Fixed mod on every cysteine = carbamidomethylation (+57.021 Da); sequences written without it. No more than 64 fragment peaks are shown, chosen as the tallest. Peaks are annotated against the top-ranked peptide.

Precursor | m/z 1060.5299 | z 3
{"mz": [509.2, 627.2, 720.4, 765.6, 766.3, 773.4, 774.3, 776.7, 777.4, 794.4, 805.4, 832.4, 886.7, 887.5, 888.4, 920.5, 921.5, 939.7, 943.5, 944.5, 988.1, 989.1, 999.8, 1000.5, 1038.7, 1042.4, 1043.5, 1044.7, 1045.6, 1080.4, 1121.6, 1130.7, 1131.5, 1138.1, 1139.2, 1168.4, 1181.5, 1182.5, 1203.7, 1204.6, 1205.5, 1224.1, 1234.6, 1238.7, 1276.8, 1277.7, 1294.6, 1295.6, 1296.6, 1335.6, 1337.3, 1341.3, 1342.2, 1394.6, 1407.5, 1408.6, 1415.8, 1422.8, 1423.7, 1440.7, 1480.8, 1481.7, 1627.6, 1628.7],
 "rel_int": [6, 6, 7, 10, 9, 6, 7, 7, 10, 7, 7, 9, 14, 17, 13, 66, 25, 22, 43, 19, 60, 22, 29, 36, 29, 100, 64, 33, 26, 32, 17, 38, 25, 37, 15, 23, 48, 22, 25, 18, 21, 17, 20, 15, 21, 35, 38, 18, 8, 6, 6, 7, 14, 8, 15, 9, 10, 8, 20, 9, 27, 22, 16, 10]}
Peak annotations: 509.2 = y5 | 920.5 = y9 | 1080.4 = y10 +C | 1181.5 = y11 +T | 1294.6 = y12 +L | 1407.5 = y13 +I | 1627.6 = y15 +GY | 939.7 = y17^2 +HL | 988.1 = y18^2 +P | 1044.7 = y19^2 +N | 1138.1 = y20^2 +W | 1203.7 = y21^2 +M | 1423.7 = y24^2 +YEF | 1480.8 = y25^2 +D | 627.2 = b5 | 774.3 = b6 +F | 1205.5 = b9 +MWN | 720.4 = b11^2 +PH | 886.7 = b14^2 +LGY | 943.5 = b15^2 +I | 999.8 = b16^2 +L | 1130.7 = b18^2 +TC | 1121.6 = b18-H2O^2 | 921.5 = y9 isotope | 1182.5 = y11 isotope | 1295.6 = y12 isotope | 1408.6 = y13 isotope | 1628.7 = y15 isotope
Top candidate: SK(+4.03)DYEFMWNPHLGYILTCPSNLGTGLR(+6.02) (99%)
Mods: a SILAC label on K2 and a heavy SILAC label on R27
Precursor mass error: +2.1 ppm
Explained intensity: 51%
Cleavages seen: 16 of 26
Order not shown by the fragments: S1-K2, Y4-E5, G13-Y14, P19-L22, G23-R27

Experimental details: organism=Homo sapiens. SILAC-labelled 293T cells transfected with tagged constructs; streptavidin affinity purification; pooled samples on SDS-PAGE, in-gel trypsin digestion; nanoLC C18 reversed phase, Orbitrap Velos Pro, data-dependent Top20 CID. Conditions of this sample: strain: 293T; material: cell lysate; extract: streptavidin affinity purification. Proteolysis: trypsin. The spectra were recorded on LTQ Orbitrap Velos. Fragment tolerance: 0.5 m/z.